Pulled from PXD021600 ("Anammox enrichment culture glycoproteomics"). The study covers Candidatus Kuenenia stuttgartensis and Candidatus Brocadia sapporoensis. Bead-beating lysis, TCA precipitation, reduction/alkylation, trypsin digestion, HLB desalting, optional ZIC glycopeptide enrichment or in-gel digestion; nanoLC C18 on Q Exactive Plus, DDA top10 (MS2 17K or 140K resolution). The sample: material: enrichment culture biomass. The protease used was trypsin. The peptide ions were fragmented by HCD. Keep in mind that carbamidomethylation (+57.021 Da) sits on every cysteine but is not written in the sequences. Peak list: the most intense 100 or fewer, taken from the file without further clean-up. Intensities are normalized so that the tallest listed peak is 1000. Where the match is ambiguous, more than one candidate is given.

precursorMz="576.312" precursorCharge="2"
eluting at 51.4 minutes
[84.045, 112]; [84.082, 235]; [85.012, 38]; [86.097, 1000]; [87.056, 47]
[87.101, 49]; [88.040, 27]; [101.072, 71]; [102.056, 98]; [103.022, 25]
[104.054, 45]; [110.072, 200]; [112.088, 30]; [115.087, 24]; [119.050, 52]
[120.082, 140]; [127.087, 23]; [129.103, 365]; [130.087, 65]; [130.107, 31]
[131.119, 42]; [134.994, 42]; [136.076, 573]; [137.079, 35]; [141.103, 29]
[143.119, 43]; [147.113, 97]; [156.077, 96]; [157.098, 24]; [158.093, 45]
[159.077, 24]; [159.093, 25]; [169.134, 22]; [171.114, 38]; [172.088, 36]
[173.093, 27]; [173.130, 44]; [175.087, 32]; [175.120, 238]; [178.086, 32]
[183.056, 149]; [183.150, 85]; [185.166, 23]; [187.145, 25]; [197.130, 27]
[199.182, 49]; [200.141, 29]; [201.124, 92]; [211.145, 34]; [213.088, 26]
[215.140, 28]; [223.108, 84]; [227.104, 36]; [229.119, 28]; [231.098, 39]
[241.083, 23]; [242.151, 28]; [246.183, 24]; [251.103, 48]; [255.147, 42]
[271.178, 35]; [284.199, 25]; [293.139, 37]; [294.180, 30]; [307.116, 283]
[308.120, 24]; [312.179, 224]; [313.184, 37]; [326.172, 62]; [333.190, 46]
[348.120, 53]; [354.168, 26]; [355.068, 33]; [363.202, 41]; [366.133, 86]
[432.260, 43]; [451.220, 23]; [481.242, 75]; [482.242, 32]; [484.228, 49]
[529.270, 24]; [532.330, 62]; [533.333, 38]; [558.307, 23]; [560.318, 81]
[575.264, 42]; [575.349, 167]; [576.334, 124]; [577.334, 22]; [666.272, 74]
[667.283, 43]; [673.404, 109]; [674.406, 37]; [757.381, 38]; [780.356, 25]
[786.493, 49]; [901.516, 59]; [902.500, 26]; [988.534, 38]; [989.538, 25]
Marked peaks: 84.045 -> imm Q-NH3, 86.097 -> imm L/I, 87.101 -> imm L/I+i, 88.040 -> imm D, 101.072 -> imm Q, 112.088 -> imm R-NH3, 136.076 -> imm Y, 137.079 -> imm Y+i, 158.093 -> y1-NH3, 175.120 -> y1, 223.108 -> a2, 251.103 -> b2, 333.190 -> y3, 348.120 -> b3-H2O, 366.133 -> b3, 432.260 -> y4, 560.318 -> y5, 673.404 -> y6, 674.406 -> y6+i, 786.493 -> y7, 901.516 -> y8
Interpretation: YSDILQVGTR
Estimated confidence: 90%
Bond coverage: 7 of 9; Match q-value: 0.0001; Neutral mass: 1150.609 Da; Order not shown by the fragments: Y1-S2, G8-T9